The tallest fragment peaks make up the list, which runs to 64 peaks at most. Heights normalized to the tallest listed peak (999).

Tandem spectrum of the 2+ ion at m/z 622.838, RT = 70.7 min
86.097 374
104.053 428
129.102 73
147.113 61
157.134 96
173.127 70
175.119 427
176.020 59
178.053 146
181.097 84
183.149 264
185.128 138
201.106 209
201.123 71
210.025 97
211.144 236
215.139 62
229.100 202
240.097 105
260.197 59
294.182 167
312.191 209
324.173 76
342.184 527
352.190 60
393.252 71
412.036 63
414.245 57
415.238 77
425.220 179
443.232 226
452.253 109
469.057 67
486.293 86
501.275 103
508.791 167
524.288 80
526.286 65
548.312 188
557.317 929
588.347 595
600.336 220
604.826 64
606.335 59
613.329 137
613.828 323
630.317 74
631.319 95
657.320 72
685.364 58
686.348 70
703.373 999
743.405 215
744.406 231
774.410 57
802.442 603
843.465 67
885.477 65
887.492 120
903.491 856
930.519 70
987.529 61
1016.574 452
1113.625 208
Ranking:
1. MPLTVN(deam)GKLDR [99%]
Modifications: deamidation on N6 | Chemical formula: C53H93N15O17S | Monoisotopic mass: 1243.6595 Da | Intensity explained: 77% | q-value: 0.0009 | Organism: Pseudomonas aeruginosa | Measured neutral mass: 1243.661 Da | Order not fixed by the main ion series: G7-D10
Fragment ions: 175.119 (y1), 588.347 (y5), 703.373 (y6), 352.190 (y6++), 802.442 (y7), 903.491 (y8), 452.253 (y8++), 1016.574 (y9), 508.791 (y9++), 1113.625 (y10), 557.317 (y10++), 229.100 (b2), 342.184 (b3), 443.232 (b4), 685.364 (y6-H2O), 686.348 (y6-NH3), 885.477 (y8-H2O), 548.312 (y10-H2O++), 324.173 (b3-H2O), 425.220 (b4-H2O), 524.288 (b5-H2O), 201.106 (a2), 415.238 (a4), 613.828 (precursor-H2O++), 173.127 (int TV-CO), 183.149 (int PL-CO), 201.123 (int TV), 211.144 (int PL), 215.139 (int LT), 294.182 (int PLT-H2O), 312.191 (int PLT), 526.286 (int PLTVN(deam)), 86.097 (Imm-L/I), 104.053 (Imm-M)

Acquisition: The biological source of the sample is Pseudomonas aeruginosa PAO1. The sample: strain: PAO1; material: cell lysate; medium: iron-starvation medium. Digest: trypsin. The instrument used was Q Exactive.